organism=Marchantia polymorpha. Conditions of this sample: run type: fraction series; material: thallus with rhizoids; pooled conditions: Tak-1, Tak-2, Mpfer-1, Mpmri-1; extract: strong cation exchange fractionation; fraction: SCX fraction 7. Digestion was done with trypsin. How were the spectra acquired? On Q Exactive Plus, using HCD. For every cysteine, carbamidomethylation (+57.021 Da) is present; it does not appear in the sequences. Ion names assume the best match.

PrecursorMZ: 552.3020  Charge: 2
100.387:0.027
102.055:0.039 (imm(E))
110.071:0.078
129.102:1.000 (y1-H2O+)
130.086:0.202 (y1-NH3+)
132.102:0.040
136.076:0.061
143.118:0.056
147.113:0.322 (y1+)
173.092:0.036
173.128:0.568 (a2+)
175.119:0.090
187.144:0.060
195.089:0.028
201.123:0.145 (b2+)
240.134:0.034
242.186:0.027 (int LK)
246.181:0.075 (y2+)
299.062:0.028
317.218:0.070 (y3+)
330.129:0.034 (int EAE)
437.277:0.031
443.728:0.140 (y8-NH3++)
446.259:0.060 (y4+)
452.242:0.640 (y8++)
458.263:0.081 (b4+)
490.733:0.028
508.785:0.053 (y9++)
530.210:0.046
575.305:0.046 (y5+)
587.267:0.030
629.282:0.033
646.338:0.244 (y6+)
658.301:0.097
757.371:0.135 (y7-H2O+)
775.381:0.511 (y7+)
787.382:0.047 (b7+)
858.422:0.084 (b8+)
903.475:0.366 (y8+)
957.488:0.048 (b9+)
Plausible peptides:
* SLKEAEEAVK: very high
Modifications: none
Chemical formula: C47H82N12O18
Calculated monoisotopic mass: 1102.5870 Da
Precursor mass error: +2.2 ppm
Matched intensity: 86%
Precursor neutral mass: 1102.589 Da
Order not shown by the fragments: none